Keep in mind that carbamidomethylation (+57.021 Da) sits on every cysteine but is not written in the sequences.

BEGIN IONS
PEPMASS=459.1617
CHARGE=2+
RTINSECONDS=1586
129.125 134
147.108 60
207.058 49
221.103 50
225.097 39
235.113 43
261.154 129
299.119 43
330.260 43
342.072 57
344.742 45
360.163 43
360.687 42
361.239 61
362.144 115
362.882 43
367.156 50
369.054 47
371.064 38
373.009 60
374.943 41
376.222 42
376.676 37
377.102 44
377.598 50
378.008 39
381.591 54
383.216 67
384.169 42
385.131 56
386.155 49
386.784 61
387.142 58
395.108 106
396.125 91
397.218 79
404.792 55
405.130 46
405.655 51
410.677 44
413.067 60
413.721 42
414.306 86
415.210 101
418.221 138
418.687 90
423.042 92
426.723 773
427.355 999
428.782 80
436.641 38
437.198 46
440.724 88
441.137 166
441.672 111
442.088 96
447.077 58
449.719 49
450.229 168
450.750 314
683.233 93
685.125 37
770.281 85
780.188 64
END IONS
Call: M[Oxidation]SCM[Oxidation]DNK
Probability: 90%
PTMs: oxidation on M1 and oxidation on M4 | Elemental formula: C32H56N10O15S3 | Calculated monoisotopic mass: 916.3089 Da | Error: -0.0 ppm | Explained intensity: 8% | Protein: Filamin-A (Flna, Q8BTM8) | Organism: Mus musculus | Observed mass: 916.309 Da
Ion assignments:
147.108 → y1
261.154 → y2
377.102 → b3-H2O
395.108 → b3
683.233 → y5
770.281 → y6

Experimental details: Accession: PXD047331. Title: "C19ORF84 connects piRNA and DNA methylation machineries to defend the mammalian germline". Derived from Mus musculus. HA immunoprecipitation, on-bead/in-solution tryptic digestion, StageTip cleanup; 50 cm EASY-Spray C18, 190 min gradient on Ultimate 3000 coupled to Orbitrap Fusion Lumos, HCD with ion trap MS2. The proteins underwent trypsin digestion. The spectra come from Orbitrap Fusion Lumos, and fragmentation was by HCD.